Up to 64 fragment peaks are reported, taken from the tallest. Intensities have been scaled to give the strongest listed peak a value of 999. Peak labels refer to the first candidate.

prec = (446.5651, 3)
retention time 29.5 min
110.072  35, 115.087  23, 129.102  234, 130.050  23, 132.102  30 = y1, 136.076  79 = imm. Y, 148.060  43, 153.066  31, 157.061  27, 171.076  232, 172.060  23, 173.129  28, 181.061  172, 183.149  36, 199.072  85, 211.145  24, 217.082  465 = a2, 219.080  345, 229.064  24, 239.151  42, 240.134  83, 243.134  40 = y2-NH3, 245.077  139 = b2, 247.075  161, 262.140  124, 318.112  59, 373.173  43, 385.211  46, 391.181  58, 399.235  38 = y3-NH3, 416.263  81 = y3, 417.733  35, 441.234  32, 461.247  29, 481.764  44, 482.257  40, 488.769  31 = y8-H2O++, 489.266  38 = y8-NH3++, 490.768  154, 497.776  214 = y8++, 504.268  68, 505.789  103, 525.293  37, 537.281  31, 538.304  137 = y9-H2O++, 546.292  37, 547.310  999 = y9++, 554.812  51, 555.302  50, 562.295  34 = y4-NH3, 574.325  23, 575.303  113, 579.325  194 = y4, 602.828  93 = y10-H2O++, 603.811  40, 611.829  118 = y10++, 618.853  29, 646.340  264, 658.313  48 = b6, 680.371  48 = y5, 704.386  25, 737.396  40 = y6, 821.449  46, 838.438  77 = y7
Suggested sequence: DEVRTGTYRQL
Probability: 99%
Mods: none
Mass error: -0.0 ppm
Explained intensity: 48%
Backbone bonds with an ion: 9 of 10

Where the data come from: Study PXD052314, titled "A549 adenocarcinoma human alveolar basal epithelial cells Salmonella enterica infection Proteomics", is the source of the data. The study's record names Escherichia coli and Homo sapiens. The sample: strain: A549; material: cells. A protease was not used on the sample before the peptides were measured. The measurements used Orbitrap Exploris 480 as the mass spectrometer and HCD for fragmentation.